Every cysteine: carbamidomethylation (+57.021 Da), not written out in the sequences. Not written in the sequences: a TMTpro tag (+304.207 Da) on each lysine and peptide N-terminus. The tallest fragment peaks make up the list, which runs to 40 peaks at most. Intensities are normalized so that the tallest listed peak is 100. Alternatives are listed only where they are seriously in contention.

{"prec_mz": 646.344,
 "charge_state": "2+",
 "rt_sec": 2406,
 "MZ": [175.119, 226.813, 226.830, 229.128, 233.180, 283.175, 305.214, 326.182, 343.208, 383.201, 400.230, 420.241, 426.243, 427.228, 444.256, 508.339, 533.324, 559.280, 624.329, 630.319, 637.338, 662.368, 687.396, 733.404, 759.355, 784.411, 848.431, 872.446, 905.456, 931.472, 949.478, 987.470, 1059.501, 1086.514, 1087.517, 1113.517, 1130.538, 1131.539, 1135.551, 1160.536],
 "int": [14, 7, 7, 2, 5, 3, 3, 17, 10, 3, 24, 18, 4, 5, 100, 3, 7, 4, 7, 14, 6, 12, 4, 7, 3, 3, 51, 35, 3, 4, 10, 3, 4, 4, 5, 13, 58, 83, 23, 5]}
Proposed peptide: DIEADTPAR
Confidence: very high, 99%
Modified residues: only the fixed ones | Monoisotopic mass: 1290.6740 Da | Share of listed intensity explained: 55% | Precursor neutral mass: 1290.673 Da
Peak annotations:
y1+: 175.12
y2-NH3+: 229.13
tag ion: 305.21
y3-NH3+: 326.18
y3+: 343.21
b1+: 420.24
y4-H2O+: 426.24
y4-NH3+: 427.23
y4+: 444.26
b2+: 533.32
y5+: 559.28
y6+: 630.32
precursor-H2O++: 637.34
b3+: 662.37
b4+: 733.40
y7+: 759.36
b5+: 848.43
y8+: 872.45
b6-H2O+: 931.47
b6+: 949.48

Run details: Proteins were cut into peptides with trypsin. Acquisition was done on Orbitrap Fusion Lumos.